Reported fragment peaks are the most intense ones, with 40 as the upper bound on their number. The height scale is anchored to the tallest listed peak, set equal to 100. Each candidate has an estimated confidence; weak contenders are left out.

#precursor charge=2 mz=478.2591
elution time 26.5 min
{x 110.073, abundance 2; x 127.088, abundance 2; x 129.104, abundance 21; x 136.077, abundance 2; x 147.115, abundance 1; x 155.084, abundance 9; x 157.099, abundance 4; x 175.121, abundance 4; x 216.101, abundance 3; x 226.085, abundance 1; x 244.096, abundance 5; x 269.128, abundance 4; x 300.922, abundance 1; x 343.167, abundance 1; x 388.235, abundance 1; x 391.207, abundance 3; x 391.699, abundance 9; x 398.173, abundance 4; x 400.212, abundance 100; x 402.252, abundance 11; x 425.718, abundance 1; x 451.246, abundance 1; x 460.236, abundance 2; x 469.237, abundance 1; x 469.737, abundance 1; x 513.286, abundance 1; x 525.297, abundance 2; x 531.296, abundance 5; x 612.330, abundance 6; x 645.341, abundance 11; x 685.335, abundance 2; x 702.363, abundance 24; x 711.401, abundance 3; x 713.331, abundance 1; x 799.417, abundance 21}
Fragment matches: 127.088 = internal-PG-CO; 129.104 = a2+; 155.084 = internal-PG; 157.099 = b2+; 175.121 = y1+; 216.101 = internal-NE-CO; 226.085 = internal-NE-H2O; 244.096 = internal-NE; 269.128 = internal-PGN; 391.207 = y8-H2O++; 391.699 = y8-NH3++; 398.173 = internal-PGNE; 400.212 = y8++; 402.252 = y4+; 513.286 = y5-H2O+; 531.296 = y5+; 645.341 = y6+; 685.335 = y7-NH3+; 702.363 = y7+; 799.417 = y8+
Suggested sequence: GVPGNEGAVR
Confidence: high
Error: +16.1 ppm; Intensity explained: 90%; Bond coverage: 6 of 9; Measured neutral mass: 954.504 Da; Order not shown by the fragments: G1-V2, G7-V9

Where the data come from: Sample conditions: material: bacterial cells; medium: meat simulation medium; time: exponential growth phase. Digestion: trypsin. Precursors were fragmented using HCD; instrument: Q Exactive HF-X.